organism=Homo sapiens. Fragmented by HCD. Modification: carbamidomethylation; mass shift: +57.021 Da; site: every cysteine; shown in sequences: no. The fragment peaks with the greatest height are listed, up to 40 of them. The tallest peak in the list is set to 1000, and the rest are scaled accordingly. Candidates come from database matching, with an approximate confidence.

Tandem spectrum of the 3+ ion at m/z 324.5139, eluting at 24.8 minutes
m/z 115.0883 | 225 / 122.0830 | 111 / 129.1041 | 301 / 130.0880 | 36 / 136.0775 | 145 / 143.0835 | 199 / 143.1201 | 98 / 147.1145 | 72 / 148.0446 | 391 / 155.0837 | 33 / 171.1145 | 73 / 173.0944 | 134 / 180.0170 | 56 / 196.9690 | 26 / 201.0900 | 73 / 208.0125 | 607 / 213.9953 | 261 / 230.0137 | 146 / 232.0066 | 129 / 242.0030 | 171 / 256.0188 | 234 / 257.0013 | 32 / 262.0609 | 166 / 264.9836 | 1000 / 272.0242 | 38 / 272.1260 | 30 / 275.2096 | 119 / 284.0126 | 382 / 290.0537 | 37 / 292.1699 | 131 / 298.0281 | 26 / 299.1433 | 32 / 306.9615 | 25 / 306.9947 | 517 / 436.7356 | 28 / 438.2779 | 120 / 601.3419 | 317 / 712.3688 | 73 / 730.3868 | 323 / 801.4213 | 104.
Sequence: VAAEYYKK
Confidence in the match: very strong
Modified residues: none | Calculated monoisotopic mass: 970.5124 Da | Error: +7.7 ppm | Intensity explained: 26% | Taxon: Homo sapiens | Observed mass: 970.520 Da | Residues the ladder does not order: none
Fragment matches: 129.1041 y1-H2O, 130.0880 y1-NH3, 136.0775 imm. Y, 143.1201 a2, 147.1145 y1, 171.1145 b2, 272.1260 int(AAE), 275.2096 y2, 436.7356 y7++, 438.2779 y3, 601.3419 y4, 712.3688 y5-H2O, 730.3868 y5, 801.4213 y6